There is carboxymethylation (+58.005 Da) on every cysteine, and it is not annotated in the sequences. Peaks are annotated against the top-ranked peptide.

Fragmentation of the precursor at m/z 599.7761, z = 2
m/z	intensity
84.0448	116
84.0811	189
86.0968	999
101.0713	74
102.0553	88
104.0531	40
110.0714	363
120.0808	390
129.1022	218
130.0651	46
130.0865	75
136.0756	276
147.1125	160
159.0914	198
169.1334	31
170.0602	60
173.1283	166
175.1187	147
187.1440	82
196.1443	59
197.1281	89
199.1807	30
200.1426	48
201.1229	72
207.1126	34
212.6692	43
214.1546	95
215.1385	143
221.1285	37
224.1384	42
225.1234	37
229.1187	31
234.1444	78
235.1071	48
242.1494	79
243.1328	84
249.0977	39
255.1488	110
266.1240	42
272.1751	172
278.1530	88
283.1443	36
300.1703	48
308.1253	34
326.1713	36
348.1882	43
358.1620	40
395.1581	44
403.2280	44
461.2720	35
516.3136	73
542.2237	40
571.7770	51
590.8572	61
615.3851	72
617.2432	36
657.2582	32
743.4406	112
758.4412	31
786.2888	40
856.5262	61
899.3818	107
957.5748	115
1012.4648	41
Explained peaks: immonium E-H2O = 84.0448, immonium K-NH3 = 84.0811, immonium L/I = 86.0968, immonium E = 102.0553, immonium F = 120.0808, y1-H2O = 129.1022, y1-NH3 = 130.0865, y1 = 147.1125, immonium W = 159.0914, a2 = 272.1751, b2 = 300.1703, y2 = 308.1253, int. LED = 358.1620, y3 = 395.1581, y4 = 542.2237, y5 = 657.2582, y6 = 786.2888, y7 = 899.3818, y8 = 1012.4648
Match: WLLEDFSCK 99%
Mass error: +0.0 ppm
Matched intensity: 47%
Backbone bonds with an ion: 8 of 8
Residues the ladder does not order: none
Probably co-isolated: QLTIQVLLDR/2 at m/z 599.86, with y1 = 175.1187, b2 = 242.1494, y3 = 403.2280, y4 = 516.3136, y5 = 615.3851, y6 = 743.4406, y7 = 856.5262, y8 = 957.5748

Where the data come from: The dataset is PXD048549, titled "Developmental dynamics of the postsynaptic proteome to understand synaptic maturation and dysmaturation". Organisms in this study: Callithrix jacchus and Mus musculus. Conditions of this sample: health: normal; time: adult; extract: postsynaptic density fraction. The proteins were cleaved with trypsin. Which instrument and fragmentation? Q Exactive HF-X and HCD.